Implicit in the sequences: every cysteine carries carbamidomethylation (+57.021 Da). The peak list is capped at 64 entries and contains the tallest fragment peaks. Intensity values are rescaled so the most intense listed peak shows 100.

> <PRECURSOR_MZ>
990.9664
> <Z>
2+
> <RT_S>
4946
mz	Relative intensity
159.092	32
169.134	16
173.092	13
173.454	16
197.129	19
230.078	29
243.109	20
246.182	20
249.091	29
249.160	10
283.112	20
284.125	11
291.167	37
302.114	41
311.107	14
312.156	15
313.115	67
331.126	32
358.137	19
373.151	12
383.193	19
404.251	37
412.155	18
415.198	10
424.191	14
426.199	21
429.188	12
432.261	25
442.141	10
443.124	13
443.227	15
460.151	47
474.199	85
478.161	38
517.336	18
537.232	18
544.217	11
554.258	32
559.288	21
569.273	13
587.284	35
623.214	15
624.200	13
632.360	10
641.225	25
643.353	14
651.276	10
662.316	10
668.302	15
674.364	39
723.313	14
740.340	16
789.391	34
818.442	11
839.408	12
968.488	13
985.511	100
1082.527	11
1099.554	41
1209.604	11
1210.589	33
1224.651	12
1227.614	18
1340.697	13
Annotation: 246.182 is y2 +VK | 432.261 is y3 +W | 674.364 is y5 +NQ | 789.391 is y6 +D | 985.511 is y8 +PV | 1099.554 is y9 +N | 1227.614 is y10 +Q | 1340.697 is y11 +I | 230.078 is b2 +DN | 331.126 is b3 +T | 478.161 is b4 +M[Oxidation] | 641.225 is b5 +Y | 968.488 is y8-NH3 | 1082.527 is y9-NH3 | 1209.604 is y10-H2O | 1210.589 is y10-NH3 | 313.115 is b3-H2O | 460.151 is b4-H2O | 623.214 is b5-H2O | 624.200 is b5-NH3 | 169.134 is internal PV-CO | 197.129 is internal PV | 243.109 is internal QN | 249.091 is internal TM[Oxidation] | 283.112 is internal M[Oxidation]Y-CO | 311.107 is internal M[Oxidation]Y | 312.156 is internal PVD | 358.137 is internal DNQ | 412.155 is internal TM[Oxidation]Y | 424.191 is internal M[Oxidation]YI | 426.199 is internal NPVD | 429.188 is internal NQW | 544.217 is internal DNQW | 554.258 is internal PVDNQ | 740.340 is internal PVDNQW | 159.092 is immonium W
Likeliest peptide: DNTM[Oxidation]YIQNPVDNQWVK - fairly high, 90%
Chemical formula: C86H129N23O29S
Share of listed intensity explained: 63%
Backbone bonds with an ion: 11 of 15
Source protein: Lipoprotein (HMPREF0397_0888, D5RCF3)
Position in protein: 101-116
Species: Fusobacterium nucleatum
Observed mass: 1979.918 Da

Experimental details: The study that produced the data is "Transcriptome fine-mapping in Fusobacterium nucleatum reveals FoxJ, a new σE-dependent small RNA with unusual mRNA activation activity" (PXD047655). This one is from Fusobacterium nucleatum subsp. nucleatum ATCC 23726. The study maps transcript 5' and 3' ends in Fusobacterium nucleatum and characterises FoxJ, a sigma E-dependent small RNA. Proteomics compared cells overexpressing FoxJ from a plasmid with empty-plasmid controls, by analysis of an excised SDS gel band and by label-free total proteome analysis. Sample details: strain: ATCC 23726; material: cells; genome: NZ_CP028109.1. enzyme=trypsin. Spectra were recorded on Orbitrap Fusion using HCD fragmentation.